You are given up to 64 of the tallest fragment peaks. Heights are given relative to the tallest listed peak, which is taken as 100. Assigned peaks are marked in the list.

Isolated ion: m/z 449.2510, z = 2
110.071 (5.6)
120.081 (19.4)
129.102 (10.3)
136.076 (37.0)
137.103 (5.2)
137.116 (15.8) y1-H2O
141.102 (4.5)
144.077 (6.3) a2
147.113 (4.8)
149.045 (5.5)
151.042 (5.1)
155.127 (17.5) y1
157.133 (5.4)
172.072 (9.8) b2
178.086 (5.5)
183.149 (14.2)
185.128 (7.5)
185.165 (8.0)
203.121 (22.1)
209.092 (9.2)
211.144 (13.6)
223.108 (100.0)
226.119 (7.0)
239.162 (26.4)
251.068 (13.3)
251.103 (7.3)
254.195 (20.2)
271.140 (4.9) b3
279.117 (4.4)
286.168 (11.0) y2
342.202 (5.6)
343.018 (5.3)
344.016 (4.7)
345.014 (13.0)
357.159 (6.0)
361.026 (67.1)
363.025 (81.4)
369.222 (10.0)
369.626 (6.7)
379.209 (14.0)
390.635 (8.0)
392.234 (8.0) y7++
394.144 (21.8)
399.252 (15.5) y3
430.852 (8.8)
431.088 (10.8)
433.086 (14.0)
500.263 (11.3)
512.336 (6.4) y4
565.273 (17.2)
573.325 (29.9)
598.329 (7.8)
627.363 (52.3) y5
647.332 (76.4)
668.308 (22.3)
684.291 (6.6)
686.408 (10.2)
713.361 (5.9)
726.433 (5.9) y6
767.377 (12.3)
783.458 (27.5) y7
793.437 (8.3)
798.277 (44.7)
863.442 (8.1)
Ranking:
#1 NGVDLLMK[Label:13C(6)15N(2)] (99%)
Chemical formula: C32[13C]6H68N8[15N]2O12S
Theoretical neutral mass: 896.4881 Da
Explained intensity: 17%
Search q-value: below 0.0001

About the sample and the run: This one is from Homo sapiens. Recorded for this sample: strain: Jurkat T cells with heavy-labelled Raji B cells; material: PD-1-OST affinity-purified complexes from cell lysate; extract: Strep-Tactin affinity purification. The peptides come from proteins digested with trypsin. MS instrument: Orbitrap Fusion Lumos. Fragment m/z values are singly charged equivalents where a charge could be assigned, and as recorded otherwise.